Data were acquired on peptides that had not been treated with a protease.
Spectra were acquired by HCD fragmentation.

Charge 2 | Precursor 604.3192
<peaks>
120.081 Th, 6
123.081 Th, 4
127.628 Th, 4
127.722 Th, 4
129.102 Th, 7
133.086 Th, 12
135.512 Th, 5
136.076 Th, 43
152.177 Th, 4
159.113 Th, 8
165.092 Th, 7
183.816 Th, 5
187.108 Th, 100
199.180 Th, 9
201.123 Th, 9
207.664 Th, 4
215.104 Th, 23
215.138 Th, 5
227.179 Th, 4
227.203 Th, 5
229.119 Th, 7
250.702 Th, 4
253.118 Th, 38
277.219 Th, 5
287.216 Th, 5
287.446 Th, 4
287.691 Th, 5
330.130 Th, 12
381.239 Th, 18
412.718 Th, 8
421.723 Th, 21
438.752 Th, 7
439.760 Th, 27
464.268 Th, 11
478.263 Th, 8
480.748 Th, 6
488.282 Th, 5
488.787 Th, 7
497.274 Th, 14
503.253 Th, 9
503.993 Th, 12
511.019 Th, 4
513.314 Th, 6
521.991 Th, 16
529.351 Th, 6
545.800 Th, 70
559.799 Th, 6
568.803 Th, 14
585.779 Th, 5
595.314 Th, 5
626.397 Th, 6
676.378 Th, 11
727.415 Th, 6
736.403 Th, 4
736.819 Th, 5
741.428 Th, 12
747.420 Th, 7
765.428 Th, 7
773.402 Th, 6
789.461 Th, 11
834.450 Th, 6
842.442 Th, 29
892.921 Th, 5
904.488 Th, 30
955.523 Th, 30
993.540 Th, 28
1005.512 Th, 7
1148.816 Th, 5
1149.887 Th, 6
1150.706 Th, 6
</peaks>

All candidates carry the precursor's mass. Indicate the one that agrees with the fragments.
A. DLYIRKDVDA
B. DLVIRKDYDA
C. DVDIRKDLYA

C, i.e. DVDIRKDLYA.

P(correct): 0.99
Fragment assignments: y2 = 253.118; y6 = 765.428; y7++ = 439.760; y8 = 993.540; y8++ = 497.274; b2 = 215.104; b3 = 330.130; b6 = 727.415; b7 = 842.442; b7++ = 421.723; b8 = 955.523; b8++ = 478.263; b9++ = 559.799; y6-H2O = 747.420; b7-H2O++ = 412.718; a2 = 187.108; parent-H2O++ = 595.314; internal DI-CO = 201.123; internal DI = 229.119; internal DIRK = 513.314; Imm-Y = 136.076